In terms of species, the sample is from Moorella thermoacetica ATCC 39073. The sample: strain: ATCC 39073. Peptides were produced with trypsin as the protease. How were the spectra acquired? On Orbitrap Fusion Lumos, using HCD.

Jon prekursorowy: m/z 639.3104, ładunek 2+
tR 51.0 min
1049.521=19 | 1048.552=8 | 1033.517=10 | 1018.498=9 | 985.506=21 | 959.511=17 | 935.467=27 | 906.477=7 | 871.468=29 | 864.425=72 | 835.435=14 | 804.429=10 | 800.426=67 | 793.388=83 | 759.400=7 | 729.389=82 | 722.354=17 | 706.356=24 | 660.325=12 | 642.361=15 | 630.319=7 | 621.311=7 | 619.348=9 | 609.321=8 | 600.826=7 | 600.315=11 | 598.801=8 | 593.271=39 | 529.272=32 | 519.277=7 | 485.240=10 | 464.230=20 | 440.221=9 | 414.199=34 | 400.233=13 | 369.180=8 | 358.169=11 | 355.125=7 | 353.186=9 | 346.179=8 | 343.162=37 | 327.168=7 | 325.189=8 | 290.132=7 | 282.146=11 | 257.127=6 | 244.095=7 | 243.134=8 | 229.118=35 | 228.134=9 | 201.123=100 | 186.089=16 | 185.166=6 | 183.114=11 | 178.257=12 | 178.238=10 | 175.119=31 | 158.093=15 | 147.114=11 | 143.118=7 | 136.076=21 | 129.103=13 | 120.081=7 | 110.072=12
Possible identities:
  DLNAASIEAAM(+15.99)R (confidence 99%)
Theoretical neutral mass: 1276.6082 Da
Mass error: -1.5 ppm
Share of listed intensity explained: 68%
Cleavages seen: 8 of 11
From protein: Large ribosomal subunit protein uL11 (rplK, Q2RFN5)
Residues: 115-126
Measured neutral mass: 1276.606 Da
Residues the ladder does not order: D1-L2, A9-M11
Fragment matches: 175.119 [y1 +R], 464.230 [y4 +AAM(+15.99)], 593.271 [y5 +E], 706.356 [y6 +I], 793.388 [y7 +S], 864.425 [y8 +A], 935.467 [y9 +A], 229.118 [b2 +DL], 343.162 [b3 +N], 414.199 [b4 +A], 485.240 [b5 +A], 158.093 [y1-NH3], 400.233 [y4-CH4SO], 529.272 [y5-CH4SO], 642.361 [y6-CH4SO], 729.389 [y7-CH4SO], 800.426 [y8-CH4SO], 871.468 [y9-CH4SO], 985.506 [y10-CH4SO], 201.123 [a2], 186.089 [internal NA], 228.134 [internal LN], 243.134 [internal IE], 257.127 [internal NAA]